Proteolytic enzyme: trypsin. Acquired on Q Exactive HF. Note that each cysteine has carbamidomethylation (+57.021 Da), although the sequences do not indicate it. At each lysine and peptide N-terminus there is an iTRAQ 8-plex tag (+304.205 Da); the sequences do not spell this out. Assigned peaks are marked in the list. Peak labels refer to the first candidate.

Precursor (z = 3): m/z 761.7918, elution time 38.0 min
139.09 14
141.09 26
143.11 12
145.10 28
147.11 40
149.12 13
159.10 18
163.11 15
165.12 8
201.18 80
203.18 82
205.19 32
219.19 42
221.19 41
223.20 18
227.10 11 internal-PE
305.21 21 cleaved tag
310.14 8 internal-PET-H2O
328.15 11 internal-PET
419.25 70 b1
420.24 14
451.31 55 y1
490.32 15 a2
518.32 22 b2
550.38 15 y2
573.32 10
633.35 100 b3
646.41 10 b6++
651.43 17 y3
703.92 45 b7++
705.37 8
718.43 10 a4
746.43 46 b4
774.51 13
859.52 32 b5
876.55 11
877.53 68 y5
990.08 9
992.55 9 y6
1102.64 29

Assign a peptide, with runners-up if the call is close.
NVDILKDPETVK (confident, 99%)